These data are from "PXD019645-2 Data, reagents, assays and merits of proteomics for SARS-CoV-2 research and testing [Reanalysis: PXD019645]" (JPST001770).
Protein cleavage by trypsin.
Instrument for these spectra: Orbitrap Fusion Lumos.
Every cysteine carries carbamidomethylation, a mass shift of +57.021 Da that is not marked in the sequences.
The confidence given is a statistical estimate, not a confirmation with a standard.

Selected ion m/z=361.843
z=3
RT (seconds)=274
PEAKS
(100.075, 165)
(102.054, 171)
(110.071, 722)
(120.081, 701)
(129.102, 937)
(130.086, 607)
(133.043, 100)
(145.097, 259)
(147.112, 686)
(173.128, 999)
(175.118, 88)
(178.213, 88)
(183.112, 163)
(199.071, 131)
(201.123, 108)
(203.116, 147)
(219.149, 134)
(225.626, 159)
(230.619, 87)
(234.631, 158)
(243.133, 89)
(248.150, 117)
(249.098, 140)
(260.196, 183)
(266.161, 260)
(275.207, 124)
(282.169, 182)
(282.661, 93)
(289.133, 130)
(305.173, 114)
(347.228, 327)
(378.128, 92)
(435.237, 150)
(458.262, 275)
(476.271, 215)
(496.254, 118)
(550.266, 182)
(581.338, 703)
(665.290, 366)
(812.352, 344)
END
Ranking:
1. ATVFDDCKK: 99%
Molecular formula: C46H74N12O16S
Calculated mass: 1082.5066 Da
Intensity explained: 42%
Bonds covered: 6 of 8
Peaks accounted for: 120.081 immonium F | 129.102 y1-18 | 130.086 y1-17 | 133.043 immonium C(cam) | 145.097 a2 | 147.112 y1 | 275.207 y2 | 378.128 FDD internal | 435.237 y3 | 550.266 y4 | 665.290 y5 | 812.352 y6